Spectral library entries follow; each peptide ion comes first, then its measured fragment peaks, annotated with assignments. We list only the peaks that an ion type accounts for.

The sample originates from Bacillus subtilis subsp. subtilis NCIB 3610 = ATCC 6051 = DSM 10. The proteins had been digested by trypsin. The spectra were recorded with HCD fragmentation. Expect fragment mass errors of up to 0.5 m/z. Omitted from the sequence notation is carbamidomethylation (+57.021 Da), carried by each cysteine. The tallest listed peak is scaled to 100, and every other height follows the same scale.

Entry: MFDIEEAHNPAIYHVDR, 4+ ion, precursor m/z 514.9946
251.1 | 100 a(2); 389.2 | 37 y(3); 394.2 | 18 b(3); 408.0 | 16 y(10)^3;
485.9 | 32 y(8)^2; 526.2 | 43 y(4); 527.2 | 18 y(4) M+1; 542.9 | 20 y(9)^2;
555.6 | 36 y(14)^3; 618.2 | 18 b(5)-H2O; 689.3 | 55 y(5); 690.3 | 20 y(5) M+1;
711.8 | 30 y(12)^2; 765.2 | 46 b(6); 776.2 | 60 y(13)^2; 802.3 | 38 y(6);
832.6 | 27 y(14)^2; 970.4 | 54 y(8); 971.4 | 40 y(8) M+1; 1084.6 | 17 y(9)
Certainty: near certain

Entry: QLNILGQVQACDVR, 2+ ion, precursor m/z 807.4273
214.2 | 24 a(2); 224.1 | 10 b(2)-H2O; 225.1 | 15 b(2)-NH3; 242.1 | 32 b(2);
274.2 | 63 y(2); 338.2 | 20 b(3)-H2O; 339.1 | 49 b(3)-NH3; 356.2 | 38 b(3);
357.2 | 6 b(3) M+1; 372.2 | 4 y(3)-NH3; 389.1 | 6 y(3); 424.2 | 32 y(7)^2;
441.2 | 8 a(4); 451.2 | 13 b(4)-H2O; 452.2 | 23 b(4)-NH3; 453.1 | 4 b(4)-NH3 M+1;
469.2 | 16 b(4); 549.2 | 9 y(4); 564.5 | 10 y(10)-H2O^2 or b(5)-H2O; 582.4 | 5 b(5);
620.2 | 13 y(5); 730.2 | 4 y(6)-H2O; 748.2 | 22 y(6); 798.4 | 13 parent-H2O^2;
847.3 | 22 y(7); 975.3 | 6 y(8); 1015.4 | 5 y(9)-NH3; 1032.4 | 100 y(9);
1033.5 | 33 y(9) M+1; 1145.5 | 60 y(10); 1146.6 | 26 y(10) M+1
Certainty: near certain